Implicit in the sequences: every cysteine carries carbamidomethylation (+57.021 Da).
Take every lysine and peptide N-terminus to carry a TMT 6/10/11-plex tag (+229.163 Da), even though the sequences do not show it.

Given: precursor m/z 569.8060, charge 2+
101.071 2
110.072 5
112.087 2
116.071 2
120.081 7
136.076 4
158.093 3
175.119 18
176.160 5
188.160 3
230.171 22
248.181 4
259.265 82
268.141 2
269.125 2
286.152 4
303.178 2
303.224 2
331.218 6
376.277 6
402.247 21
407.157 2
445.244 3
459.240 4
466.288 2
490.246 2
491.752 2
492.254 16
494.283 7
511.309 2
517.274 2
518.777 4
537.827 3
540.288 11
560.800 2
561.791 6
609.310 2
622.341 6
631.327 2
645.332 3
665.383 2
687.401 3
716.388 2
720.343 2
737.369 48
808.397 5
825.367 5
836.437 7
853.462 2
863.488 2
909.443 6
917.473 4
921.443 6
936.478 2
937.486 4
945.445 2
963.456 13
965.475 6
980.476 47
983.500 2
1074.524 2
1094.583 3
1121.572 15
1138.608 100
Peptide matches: {"TYQDVQR": 0.99}
Modifications: only the fixed ones
Share of listed intensity explained: 47%
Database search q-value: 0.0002
Protein match: Uncharacterized protein YwbO (ywbO, P39598)
Position in protein: 149-155
Species: Bacillus subtilis
Measured neutral mass: 1137.597 Da
Assigned peaks:
101.07: immonium Q
112.09: immonium R-NH3
136.08: immonium Y
158.09: y1-NH3
175.12: y1
230.17: tag ion
286.15: y2-NH3
303.18: y2
303.22: a1
331.22: b1
402.25: y3
407.16: YQD internal
466.29: a2
494.28: b2
517.27: y4
560.80: precursor-H2O++
622.34: b3
645.33: y5
720.34: b4-NH3
737.37: b4
808.40: y6
836.44: b5
1138.61: precursor

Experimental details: Derived from Bacillus subtilis PY79. The sample: strain: PY79; material: mature spores; extract: high pH reversed-phase peptide fraction; fraction: 2. The digest was prepared with trypsin. Instrument used: Orbitrap Fusion.